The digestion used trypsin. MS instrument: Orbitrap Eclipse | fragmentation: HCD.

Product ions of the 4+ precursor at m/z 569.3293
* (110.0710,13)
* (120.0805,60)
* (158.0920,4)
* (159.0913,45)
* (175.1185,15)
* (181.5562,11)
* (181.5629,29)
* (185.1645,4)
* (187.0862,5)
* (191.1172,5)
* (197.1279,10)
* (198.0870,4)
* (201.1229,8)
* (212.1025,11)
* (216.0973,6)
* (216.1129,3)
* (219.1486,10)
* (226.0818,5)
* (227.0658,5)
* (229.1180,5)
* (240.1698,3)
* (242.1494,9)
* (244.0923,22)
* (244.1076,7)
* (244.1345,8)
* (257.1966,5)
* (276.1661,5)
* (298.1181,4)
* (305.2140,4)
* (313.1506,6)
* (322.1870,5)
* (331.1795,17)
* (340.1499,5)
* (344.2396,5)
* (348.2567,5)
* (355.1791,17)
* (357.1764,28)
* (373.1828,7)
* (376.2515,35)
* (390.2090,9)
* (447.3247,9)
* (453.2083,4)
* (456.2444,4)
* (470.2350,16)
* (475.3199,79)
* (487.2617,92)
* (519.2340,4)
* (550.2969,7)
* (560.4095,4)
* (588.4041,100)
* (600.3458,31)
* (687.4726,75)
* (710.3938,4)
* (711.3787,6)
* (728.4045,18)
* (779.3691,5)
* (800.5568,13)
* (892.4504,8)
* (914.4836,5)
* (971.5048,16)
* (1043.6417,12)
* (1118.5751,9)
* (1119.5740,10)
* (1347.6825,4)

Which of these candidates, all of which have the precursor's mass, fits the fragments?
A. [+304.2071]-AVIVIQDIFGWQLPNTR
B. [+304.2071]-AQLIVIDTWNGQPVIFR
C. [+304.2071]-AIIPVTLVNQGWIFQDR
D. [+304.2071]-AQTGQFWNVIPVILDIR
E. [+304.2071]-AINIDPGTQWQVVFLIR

A ([+304.2071]-AVIVIQDIFGWQLPNTR). Matched b and y ion counts: 16 for A, 3 for B, 2 for C, 2 for D and 2 for E.

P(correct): 99%
Identified fragments:
b3: 588.4041
y4: 487.2617
b2: 475.3199
b4: 687.4726
immonium F: 120.0805
immonium W: 159.0913
b1: 376.2515
y5: 600.3458
int IQD: 357.1764
int QD: 244.0923
y6: 728.4045
y8: 971.5048
y4-NH3: 470.2350
y1: 175.1185
b5: 800.5568
b7: 1043.6417
int PN: 212.1025
y9 iso1: 1119.5740
y9: 1118.5751
int IQ: 242.1494
a2: 447.3247
y3: 390.2090
y4++: 244.1345
int DI-CO: 201.1229
int GW: 244.1076
y3-NH3: 373.1828
int PNT: 313.1506
int NT: 216.0973
y6-NH3: 711.3787
y7: 914.4836
y2: 276.1661
int DI: 229.1180
a1: 348.2567
a3: 560.4095
whole tag: 305.2140
int NT-H2O: 198.0870
y1-NH3: 158.0920
int FGWQ: 519.2340
int VIQD: 456.2444
y6-H2O: 710.3938
int GW-CO: 216.1129